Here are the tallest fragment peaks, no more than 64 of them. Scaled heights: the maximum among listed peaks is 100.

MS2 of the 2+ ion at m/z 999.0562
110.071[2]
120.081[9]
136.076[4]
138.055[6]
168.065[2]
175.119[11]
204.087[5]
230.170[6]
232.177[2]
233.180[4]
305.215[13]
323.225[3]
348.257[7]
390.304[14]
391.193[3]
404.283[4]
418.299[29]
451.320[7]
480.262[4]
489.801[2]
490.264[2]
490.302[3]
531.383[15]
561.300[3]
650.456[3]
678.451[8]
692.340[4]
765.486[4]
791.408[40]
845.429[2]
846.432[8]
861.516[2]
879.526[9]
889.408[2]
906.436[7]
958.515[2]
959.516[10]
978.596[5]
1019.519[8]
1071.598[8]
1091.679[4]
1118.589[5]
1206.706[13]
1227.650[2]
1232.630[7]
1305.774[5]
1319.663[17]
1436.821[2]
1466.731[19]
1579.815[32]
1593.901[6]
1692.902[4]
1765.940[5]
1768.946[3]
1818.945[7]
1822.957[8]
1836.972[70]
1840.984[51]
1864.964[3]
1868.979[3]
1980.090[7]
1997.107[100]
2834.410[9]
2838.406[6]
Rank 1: [+304.2071]-ILFSNVLDVMAVSER
Confidence in the match: 99%
PTMs: a TMTpro tag on the N-terminus
Monoisotopic mass: 1996.0988 Da
Error: -0.5 ppm
Matched intensity: 59%
Cleavages seen: 13 of 14
From protein: Ephexin-1 (Ngef, Q5BKC9)
Residues: 307-321
What each peak is:
  120.081 immonium F
  175.119 y1
  305.215 cleaved tag
  390.304 a1
  391.193 y3
  418.299 b1
  490.264 y4
  531.383 b2
  561.300 y5
  650.456 a3
  678.451 b3
  692.340 y6
  765.486 b4
  791.408 y7
  861.516 b5-H2O
  879.526 b5
  889.408 y8-NH3
  906.436 y8
  978.596 b6
  1019.519 y9
  1091.679 b7
  1118.589 y10
  1206.706 b8
  1232.630 y11
  1305.774 b9
  1319.663 y12
  1436.821 b10
  1466.731 y13
  1579.815 y14
  1997.107 precursor

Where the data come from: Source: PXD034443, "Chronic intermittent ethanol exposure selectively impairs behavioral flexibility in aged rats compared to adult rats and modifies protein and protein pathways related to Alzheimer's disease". The sample was sourced from Rattus norvegicus. Conditions of this sample: material: hippocampus; time: aged (70 weeks old at start); tmt mix: ethanol gavage and water gavage rats; fraction: 20. The proteins were cleaved with trypsin. Instrument: Q Exactive HF.